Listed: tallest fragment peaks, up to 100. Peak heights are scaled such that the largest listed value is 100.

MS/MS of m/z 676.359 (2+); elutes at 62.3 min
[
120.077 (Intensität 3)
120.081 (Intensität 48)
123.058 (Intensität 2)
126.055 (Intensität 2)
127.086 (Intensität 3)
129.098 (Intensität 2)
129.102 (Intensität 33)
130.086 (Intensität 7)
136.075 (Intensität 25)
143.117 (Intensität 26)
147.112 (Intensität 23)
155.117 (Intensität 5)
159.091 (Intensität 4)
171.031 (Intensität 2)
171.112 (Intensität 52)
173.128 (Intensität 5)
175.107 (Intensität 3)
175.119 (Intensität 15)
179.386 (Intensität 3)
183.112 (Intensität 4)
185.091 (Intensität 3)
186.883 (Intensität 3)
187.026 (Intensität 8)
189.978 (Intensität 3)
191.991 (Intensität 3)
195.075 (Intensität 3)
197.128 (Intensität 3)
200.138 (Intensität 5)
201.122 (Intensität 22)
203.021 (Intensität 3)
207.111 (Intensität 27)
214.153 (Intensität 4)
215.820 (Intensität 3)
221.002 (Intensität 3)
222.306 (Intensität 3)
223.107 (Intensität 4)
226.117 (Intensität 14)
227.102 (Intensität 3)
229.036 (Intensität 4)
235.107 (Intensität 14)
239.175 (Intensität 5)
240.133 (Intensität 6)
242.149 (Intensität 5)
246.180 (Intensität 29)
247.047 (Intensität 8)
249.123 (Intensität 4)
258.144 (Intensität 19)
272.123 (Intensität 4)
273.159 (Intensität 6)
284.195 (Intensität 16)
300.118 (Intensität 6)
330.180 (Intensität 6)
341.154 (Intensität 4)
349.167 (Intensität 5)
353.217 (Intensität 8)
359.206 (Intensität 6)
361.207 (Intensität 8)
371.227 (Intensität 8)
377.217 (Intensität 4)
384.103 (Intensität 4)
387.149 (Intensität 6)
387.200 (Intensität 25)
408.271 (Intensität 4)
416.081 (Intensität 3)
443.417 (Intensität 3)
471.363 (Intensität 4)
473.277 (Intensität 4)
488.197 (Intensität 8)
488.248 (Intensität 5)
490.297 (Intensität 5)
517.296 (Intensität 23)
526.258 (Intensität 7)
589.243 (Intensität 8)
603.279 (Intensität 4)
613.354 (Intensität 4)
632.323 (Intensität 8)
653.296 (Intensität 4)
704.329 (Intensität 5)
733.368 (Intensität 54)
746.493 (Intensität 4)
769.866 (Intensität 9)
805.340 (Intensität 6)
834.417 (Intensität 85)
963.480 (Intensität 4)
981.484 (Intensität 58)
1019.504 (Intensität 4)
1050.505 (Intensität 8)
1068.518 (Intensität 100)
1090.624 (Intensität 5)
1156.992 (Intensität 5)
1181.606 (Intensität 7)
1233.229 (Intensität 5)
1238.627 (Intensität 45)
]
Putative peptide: IGLSFTTDK[Formyl]DVK, 0.90
Chemical formula: C60H98N14O21
Intensity explained: 70%
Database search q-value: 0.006
Protein match: Dolichyl-diphosphooligosaccharide--protein glycosyltransferase subunit WBP1 (WBP1, P33767)
Annotated peaks:
* 147.112 = y1
* 246.180 = y2
* 361.207 = y3
* 517.296 = y4
* 632.323 = y5
* 733.368 = y6
* 834.417 = y7
* 981.484 = y8
* 1068.518 = y9
* 1181.606 = y10
* 1238.627 = y11
* 171.112 = b2
* 284.195 = b3
* 371.227 = b4
* 129.102 = y1-H2O
* 130.086 = y1-NH3
* 963.480 = y8-H2O
* 1050.505 = y9-H2O
* 353.217 = b4-H2O
* 143.117 = a2
* 173.128 = internal LS-CO
* 183.112 = internal LS-H2O
* 201.122 = internal LS
* 207.111 = internal SF-CO
* 235.107 = internal SF
* 240.133 = internal GLS-H2O
* 249.123 = internal FT
* 258.144 = internal GLS
* 272.123 = internal DK[Formyl]
* 387.149 = internal DK[Formyl]D
* 488.197 = internal TDK[Formyl]D
* 120.081 = imm. F

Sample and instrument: The specimen is from Saccharomyces cerevisiae. The sample: strain: BY4742 derivative; material: purified oligosaccharyltransferase complex; genotype: OST3 complex only (ost6 deletion, OST3 overexpression, OST4-1D4 tag); extract: tryptic peptides, EndoH deglycosylated. Cleavage enzyme: trypsin. MS2 spectra: HCD, acquired on Q Exactive.